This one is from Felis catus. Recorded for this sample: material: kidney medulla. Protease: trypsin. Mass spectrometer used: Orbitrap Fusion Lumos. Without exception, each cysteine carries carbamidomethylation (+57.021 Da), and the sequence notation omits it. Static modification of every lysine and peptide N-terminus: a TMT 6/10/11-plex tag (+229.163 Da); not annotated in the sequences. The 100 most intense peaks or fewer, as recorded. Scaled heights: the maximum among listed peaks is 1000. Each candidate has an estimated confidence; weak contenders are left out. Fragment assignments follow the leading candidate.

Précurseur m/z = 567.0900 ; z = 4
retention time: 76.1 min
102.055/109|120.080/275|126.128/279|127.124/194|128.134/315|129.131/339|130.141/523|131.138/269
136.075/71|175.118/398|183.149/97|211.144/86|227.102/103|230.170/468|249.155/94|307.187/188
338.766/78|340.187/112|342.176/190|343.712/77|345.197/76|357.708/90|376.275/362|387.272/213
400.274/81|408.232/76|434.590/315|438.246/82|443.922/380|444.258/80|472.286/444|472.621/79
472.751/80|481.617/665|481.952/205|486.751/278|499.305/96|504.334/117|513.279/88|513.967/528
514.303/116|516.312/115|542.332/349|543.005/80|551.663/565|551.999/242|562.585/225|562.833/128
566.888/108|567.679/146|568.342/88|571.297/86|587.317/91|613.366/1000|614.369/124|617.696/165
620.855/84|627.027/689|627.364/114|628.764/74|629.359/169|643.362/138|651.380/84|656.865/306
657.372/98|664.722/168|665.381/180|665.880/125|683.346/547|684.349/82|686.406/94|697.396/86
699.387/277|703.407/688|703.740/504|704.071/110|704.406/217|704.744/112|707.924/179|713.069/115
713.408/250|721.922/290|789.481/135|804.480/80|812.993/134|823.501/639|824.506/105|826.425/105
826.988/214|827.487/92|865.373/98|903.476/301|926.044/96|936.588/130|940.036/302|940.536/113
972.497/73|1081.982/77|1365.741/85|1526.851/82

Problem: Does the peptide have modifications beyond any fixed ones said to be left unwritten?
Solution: None to report.

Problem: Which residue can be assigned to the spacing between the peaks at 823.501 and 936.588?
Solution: The two peaks differ by 113.087; this matches leucine or isoleucine (L/I), residue mass 113.084.

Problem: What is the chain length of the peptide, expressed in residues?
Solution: Residue count: 15.

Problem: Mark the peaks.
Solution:
m/z 102.055: Imm-E
m/z 126.128: reporter
m/z 127.124: reporter
m/z 128.134: reporter
m/z 129.131: reporter
m/z 130.141: reporter
m/z 131.138: reporter
m/z 175.118: y1
m/z 183.149: LP-CO internal
m/z 211.144: LP internal
m/z 227.102: PE internal
m/z 230.170: intact tag
m/z 249.155: b2-NH3^2+
m/z 307.187: y5^2+
m/z 340.187: LPE internal
m/z 357.708: b4^2+
m/z 387.272: y3
m/z 443.922: b7^3+
m/z 444.258: b7^3+ iso1
m/z 481.617: b8^3+
m/z 481.952: b8^3+ iso1
m/z 486.751: b6^2+
m/z 513.967: b9^3+
m/z 514.303: b9^3+ iso1
m/z 516.312: y4
m/z 551.663: b10^3+
m/z 551.999: b10^3+ iso1
m/z 562.585: parent-H2O^4+
m/z 562.833: parent-NH3^4+
m/z 613.366: y5
m/z 614.369: y5 iso1
m/z 627.027: b12^3+
m/z 627.364: b12^3+ iso1
m/z 656.865: b7-NH3^2+
m/z 657.372: b7-NH3^2+ iso1
m/z 664.722: b13^3+
m/z 665.381: b7^2+
m/z 665.880: b7^2+ iso1
m/z 713.408: b8-NH3^2+
m/z 721.922: b8^2+
m/z 823.501: y7
m/z 824.506: y7 iso1
m/z 826.425: b5-NH3
m/z 826.988: b10^2+
m/z 827.487: b10^2+ iso1
m/z 936.588: y8
m/z 940.036: b12^2+
m/z 940.536: b12^2+ iso1
m/z 972.497: b6

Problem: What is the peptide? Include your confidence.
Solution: {"RQAEEEKLPLPELVR": "99%"}

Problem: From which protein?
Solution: Triosephosphate isomerase (USP5, A0ABI7XRR2), residues 543 to 557.

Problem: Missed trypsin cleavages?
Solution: 2, C-terminal to R1 and K7.

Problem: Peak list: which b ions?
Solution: b4, b6, b7, b8, b9, b10, b12 and b13.

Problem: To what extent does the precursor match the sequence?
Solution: Theory gives m/z 567.0887; the error is then +2.2 ppm.